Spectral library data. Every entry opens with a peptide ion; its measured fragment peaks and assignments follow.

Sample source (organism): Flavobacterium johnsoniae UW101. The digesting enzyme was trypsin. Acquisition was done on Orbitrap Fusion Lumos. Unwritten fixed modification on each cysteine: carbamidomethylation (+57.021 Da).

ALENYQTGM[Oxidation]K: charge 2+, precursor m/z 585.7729
129.101 (9) [y1-H2O] / 130.085 (4) [y1-NH3] / 136.075 (9) [immonium Y] / 147.112 (8) [y1] / 157.133 (100) [a2] / 185.128 (45) [b2] / 215.138 (5) [internal LE-CO] / 226.081 (5) [internal EN-H2O] /
243.133 (6) [internal LE] / 244.092 (8) [internal EN] / 287.171 (4) [y3-CH4SO] / 294.147 (5) [y2] / 314.170 (5) [b3] / 344.123 (4) / 351.168 (19) [y3] / 383.191 (4) /
388.217 (17) [y4-CH4SO] / 389.144 (5) / 452.215 (27) [y4] / 498.265 (3) / 499.249 (8) / 516.275 (5) [y5-CH4SO] / 517.201 (3) / 544.250 (4) /
553.256 (9) / 562.263 (6) [y5-H2O] / 563.248 (11) [y5-NH3] / 580.273 (15) [y5] / 679.337 (15) [y6-CH4SO] / 743.335 (18) [y6] / 776.353 (3) / 793.379 (25) [y7-CH4SO] /
840.350 (3) [y7-NH3] / 857.377 (30) [y7] / 904.410 (12) / 922.420 (40) [y8-CH4SO] / 968.409 (9) [y8-H2O] / 969.400 (9) [y8-NH3] / 986.418 (41) [y8] / 997.388 (5)
Match confidence: 99%

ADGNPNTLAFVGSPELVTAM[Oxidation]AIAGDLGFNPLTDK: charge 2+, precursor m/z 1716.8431
212.102 (24) [internal NP] / 264.096 (15) / 295.138 (34) [internal PNT-H2O] / 313.149 (44) [internal PNT] / 358.133 (12) [b4] / 363.185 (22) [y3] / 408.221 (15) / 426.232 (23) [internal PNTL] /
427.217 (18) [internal SPEL] / 497.269 (32) [internal PNTLA] / 555.311 (12) [y5-H2O] / 573.320 (100) [y5] / 635.239 (12) / 644.337 (22) [internal PNTLAF] / 653.250 (20) [b7-NH3] / 670.274 (11) [b7] /
687.363 (41) [y6] / 748.323 (22) / 749.315 (13) / 765.347 (25) [b8-H2O] / 766.334 (26) [b8-NH3] / 783.358 (21) [b8] / 834.429 (13) [y7] / 836.384 (16) [b9-H2O] /
837.371 (28) [b9-NH3] / 854.395 (24) [b9] / 891.451 (46) [y8] / 983.449 (11) [b10-H2O] / 984.443 (22) [b10-NH3] / 1001.463 (20) [b10] / 1004.534 (45) [y9] / 1083.502 (13) [b11-NH3] /
1100.529 (15) [b11] / 1119.558 (10) [y10] / 1176.581 (50) [y11] / 1247.616 (55) [y12] / 1360.703 (17) [y13] / 1431.732 (13) [y14] / 1686.852 (14) [y17-CH4SO] / 1750.848 (11) [y17]
Match confidence: 99%

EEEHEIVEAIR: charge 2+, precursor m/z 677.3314
175.118 (24) [y1] / 221.102 (8) / 231.096 (11) [a2] / 239.113 (7) [internal EH-CO] / 241.081 (9) [b2-H2O] / 249.097 (13) [internal EH-H2O] / 259.091 (8) [b2] / 267.107 (24) [internal EH] /
271.175 (5) [y2-NH3] / 288.202 (4) [y2] / 342.211 (3) [y3-NH3] / 359.238 (22) [y3] / 378.139 (8) [internal EEH-H2O] / 396.149 (9) [internal EEH] / 465.759 (3) / 479.186 (17) /
483.770 (32) [y8++] / 488.280 (22) [y4] / 497.197 (7) [a4] / 507.181 (22) [b4-H2O] / 525.191 (12) [b4] / 539.285 (7) [y9-H2O++] / 548.290 (4) [y9++] / 587.348 (47) [y5] /
608.227 (6) / 626.238 (5) [a5] / 636.222 (22) [b5-H2O] / 654.233 (19) [b5] / 659.322 (7) / 668.327 (33) [precursor-H2O++] / 700.431 (81) [y6] / 749.305 (9) [b6-H2O] /
767.316 (8) [b6] / 811.462 (9) [y7-H2O] / 829.473 (100) [y7] / 848.373 (4) [b7-H2O] / 866.383 (4) [b7] / 966.530 (27) [y8] / 977.415 (4) [b8-H2O] / 1095.571 (11) [y9]
Match confidence: 99%

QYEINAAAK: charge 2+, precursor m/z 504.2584
102.054 (15) [immonium E] / 110.070 (10) / 120.080 (12) / 129.101 (51) [y1-H2O] / 130.085 (19) [y1-NH3] / 136.075 (100) [immonium Y] / 147.112 (49) [y1] / 175.118 (9) /
218.149 (27) [y2] / 233.091 (11) / 246.122 (13) / 247.107 (49) / 250.117 (18) / 260.195 (12) / 264.133 (12) [a2] / 274.117 (10) [b2-H2O] /
275.101 (12) [b2-NH3] / 278.112 (14) / 289.186 (16) [y3] / 299.138 (18) / 360.223 (12) [y4] / 372.259 (13) / 422.267 (10) / 474.265 (31) [y5] /
495.254 (37) [precursor-H2O++] / 502.322 (7) / 584.337 (9) / 587.348 (24) [y6] / 601.389 (18) / 630.286 (7) [b5-H2O] / 682.385 (18) / 698.379 (11) [y7-H2O] /
701.321 (17) [b6-H2O] / 716.390 (29) [y7] / 729.482 (24) / 731.403 (12) / 747.401 (7) / 772.358 (11) [b7-H2O] / 843.527 (12) / 879.450 (7) [y8]
Match confidence: 99%